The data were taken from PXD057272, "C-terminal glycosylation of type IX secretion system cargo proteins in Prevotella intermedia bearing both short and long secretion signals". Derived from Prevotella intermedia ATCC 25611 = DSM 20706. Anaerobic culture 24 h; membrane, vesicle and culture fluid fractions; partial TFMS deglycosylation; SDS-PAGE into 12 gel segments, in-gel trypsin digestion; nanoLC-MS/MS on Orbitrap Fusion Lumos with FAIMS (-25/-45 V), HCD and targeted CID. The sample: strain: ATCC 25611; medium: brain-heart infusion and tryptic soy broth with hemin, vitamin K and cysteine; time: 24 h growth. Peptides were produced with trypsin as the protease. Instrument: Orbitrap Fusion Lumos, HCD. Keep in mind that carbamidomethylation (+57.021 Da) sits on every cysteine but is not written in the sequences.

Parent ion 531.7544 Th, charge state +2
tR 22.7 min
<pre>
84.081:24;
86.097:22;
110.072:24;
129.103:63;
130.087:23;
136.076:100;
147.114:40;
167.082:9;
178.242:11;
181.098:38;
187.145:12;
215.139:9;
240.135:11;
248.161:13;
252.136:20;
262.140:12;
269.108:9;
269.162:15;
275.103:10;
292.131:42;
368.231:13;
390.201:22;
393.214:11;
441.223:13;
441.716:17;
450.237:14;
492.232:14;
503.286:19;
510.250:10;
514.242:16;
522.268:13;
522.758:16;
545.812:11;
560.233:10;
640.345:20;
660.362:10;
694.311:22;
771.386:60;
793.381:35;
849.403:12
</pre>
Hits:
- YQMHIQDK (0.99)
Mods: none | Monoisotopic mass: 1061.4964 Da | Precursor mass error: -2.0 ppm | Matched intensity: 64% | Cleavage: one end was not made by the enzyme
Fragment ions: 147.11 -> y1; 262.14 -> y2; 390.20 -> y3; 503.29 -> y4; 640.35 -> y5; 771.39 -> y6; 292.13 -> b2; 560.23 -> b4; 129.10 -> y1-H2O; 130.09 -> y1-NH3; 441.22 -> y7-H2O 2+; 441.72 -> y7-NH3 2+; 275.10 -> b2-NH3; 522.76 -> parent-H2O 2+; 269.11 -> internal MH; 510.25 -> internal QMHI; 84.08 -> K-NH3 immonium; 86.10 -> L/I immonium; 110.07 -> H immonium; 136.08 -> Y immonium